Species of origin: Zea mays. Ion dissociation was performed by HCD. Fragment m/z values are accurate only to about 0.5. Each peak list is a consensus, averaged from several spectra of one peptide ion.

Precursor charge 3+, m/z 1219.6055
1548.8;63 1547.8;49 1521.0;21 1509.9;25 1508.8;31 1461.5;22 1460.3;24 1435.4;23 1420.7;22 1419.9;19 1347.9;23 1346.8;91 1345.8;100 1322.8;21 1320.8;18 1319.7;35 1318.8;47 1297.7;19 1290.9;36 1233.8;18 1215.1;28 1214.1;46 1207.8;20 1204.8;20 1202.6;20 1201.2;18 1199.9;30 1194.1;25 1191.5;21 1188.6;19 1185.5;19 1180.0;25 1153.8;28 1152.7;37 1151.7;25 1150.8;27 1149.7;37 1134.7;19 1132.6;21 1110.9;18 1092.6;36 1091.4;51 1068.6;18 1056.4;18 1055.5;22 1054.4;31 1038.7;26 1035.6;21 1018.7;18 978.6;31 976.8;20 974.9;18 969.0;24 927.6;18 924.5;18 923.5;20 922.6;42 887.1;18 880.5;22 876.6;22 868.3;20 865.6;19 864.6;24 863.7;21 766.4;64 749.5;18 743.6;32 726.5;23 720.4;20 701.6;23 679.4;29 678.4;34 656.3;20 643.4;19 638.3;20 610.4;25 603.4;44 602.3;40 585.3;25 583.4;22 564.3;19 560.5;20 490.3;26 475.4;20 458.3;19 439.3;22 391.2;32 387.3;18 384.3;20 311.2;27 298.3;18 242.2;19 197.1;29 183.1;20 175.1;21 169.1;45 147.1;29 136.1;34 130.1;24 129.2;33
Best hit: NYREDWNLQVTQPVAGNYYPVNLGVYIVDEK (confidence 0.99)
Monoisotopic mass: 3655.7947 Da
Bond coverage: 15 of 30
Residues whose order the peaks leave open: N1-D5, W6-N7, L8-Q9, Q12-Y18, P20-V21, G24-V25, D29-E30
Peak annotations:
y1+ 147.1
y3+ 391.2
y4+ 490.3
y5+ 603.4
y6+ 766.4
y8+ 922.6
y9+ 1035.6
y10+ 1149.7
y12+ 1345.8
y13+ 1508.8
b5+ 678.4
b7+ 978.6
b9++ 610.4
b10+ 1318.8
b11+ 1419.9
y1-H2O+ 129.2
y10-NH3+ 1132.6
b9-NH3+ 1202.6
b16-H2O++ 927.6
y27++ or b12+ 1547.8
Imm-Y 136.1
y8+ isotope 923.5
y10+ isotope 1150.8
b10+ isotope 1319.7
y12+ isotope 1346.8
y13+ isotope 1509.9